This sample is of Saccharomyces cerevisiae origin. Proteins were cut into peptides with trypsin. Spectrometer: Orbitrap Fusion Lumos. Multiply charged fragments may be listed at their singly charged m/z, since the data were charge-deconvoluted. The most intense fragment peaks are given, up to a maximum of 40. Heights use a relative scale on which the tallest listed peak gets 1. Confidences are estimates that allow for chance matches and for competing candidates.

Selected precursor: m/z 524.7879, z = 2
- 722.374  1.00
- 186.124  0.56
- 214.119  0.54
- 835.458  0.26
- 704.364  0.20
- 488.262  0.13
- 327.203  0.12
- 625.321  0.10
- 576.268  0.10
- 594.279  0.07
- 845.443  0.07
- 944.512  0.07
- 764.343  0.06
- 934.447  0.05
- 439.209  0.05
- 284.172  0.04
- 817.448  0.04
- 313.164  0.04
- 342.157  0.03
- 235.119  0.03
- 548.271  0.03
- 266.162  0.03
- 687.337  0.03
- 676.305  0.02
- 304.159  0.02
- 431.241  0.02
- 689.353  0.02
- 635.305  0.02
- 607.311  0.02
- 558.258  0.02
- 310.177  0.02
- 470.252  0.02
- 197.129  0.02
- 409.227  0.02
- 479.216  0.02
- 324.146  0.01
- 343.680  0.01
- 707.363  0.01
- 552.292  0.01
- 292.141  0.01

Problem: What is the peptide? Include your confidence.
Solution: NVIPHGFHK
Match confidence: secure

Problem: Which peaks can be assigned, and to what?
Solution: 186.124 -> a_2, 214.119 -> b_2, 235.119 -> internal PH, 266.162 -> y_2-H2O, 284.172 -> y_2, 292.141 -> internal PHG, 310.177 -> b_3-NH3, 313.164 -> y_5^2, 327.203 -> b_3, 342.157 -> internal HGF, 431.241 -> y_3, 439.209 -> internal PHGF, 470.252 -> y_4-H2O, 479.216 -> internal HGFH, 488.262 -> y_4, 576.268 -> internal PHGFH, 625.321 -> y_5, 722.374 -> y_6, 835.458 -> y_7

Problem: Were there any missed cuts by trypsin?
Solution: Zero.